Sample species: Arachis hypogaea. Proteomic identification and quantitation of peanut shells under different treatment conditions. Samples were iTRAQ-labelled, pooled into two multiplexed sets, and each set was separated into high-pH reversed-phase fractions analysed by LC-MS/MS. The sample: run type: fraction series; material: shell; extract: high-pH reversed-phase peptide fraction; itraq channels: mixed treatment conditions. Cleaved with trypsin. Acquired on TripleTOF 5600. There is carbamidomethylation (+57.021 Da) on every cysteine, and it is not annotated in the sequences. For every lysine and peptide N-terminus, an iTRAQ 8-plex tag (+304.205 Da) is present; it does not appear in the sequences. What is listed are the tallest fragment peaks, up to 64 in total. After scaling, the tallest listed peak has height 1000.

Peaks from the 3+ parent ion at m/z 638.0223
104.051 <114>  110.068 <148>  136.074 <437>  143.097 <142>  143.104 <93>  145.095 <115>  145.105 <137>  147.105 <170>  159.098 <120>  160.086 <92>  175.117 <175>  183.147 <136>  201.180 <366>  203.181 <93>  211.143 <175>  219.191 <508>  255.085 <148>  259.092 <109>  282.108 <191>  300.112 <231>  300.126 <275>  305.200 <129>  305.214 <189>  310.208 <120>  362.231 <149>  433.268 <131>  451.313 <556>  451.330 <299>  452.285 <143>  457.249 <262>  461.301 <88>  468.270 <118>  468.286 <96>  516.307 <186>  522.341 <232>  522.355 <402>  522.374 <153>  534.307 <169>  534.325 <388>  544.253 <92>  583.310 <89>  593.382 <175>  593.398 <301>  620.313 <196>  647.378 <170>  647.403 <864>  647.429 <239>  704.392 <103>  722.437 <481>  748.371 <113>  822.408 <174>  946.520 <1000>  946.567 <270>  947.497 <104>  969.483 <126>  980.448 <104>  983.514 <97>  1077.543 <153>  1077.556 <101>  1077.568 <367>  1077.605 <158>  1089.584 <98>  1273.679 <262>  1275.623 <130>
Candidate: GATLPSDMLEAAK 0.99
Chemical formula: C69[13C]14H142N20[15N]2O26S; Monoisotopic mass: 1911.0597 Da; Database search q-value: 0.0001; Precursor neutral mass: 1911.045 Da
Assigned peaks: y1 at 451.313, y2 at 522.355, y3 at 593.398, y4 at 722.437, b1 at 362.231, b2 at 433.268, b3 at 534.325, b4 at 647.403, b7 at 946.520, b8 at 1077.556, b3-H2O at 516.307, imm. M at 104.051, tag ion at 305.214